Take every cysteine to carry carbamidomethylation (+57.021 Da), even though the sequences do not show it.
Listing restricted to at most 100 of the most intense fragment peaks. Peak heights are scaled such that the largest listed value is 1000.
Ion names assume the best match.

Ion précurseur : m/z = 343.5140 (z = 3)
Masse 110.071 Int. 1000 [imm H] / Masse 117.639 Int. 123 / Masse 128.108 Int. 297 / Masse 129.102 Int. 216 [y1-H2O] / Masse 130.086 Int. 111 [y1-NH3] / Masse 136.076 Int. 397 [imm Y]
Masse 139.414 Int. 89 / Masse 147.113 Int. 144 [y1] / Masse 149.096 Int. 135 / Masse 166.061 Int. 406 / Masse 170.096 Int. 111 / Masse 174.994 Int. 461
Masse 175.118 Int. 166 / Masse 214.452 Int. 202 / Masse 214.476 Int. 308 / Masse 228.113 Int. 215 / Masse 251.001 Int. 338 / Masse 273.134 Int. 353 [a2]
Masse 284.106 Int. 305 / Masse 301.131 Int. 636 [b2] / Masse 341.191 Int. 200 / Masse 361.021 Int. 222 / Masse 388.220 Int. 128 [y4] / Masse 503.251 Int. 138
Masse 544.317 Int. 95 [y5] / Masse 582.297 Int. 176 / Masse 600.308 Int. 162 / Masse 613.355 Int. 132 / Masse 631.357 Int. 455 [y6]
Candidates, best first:
* YHPSRPSGK 99%
PTMs: none
Theoretical neutral mass: 1027.5199 Da
Share of listed intensity explained: 46%
Bonds covered: 5 of 8
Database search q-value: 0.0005
Source protein: Uncharacterized protein Rv1339 (Rv1339, P9WGC1)
Species: Mycobacterium tuberculosis
Neutral mass: 1027.520 Da

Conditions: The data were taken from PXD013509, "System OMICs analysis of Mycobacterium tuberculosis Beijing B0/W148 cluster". The sample was taken from Mycobacterium tuberculosis. Sample conditions: material: cells; medium: Middlebrook 7H9 with OADC; extract: whole-cell lysate, in-gel trypsin digest. The peptides come from proteins digested with trypsin. The instrument in this experiment was Q Exactive.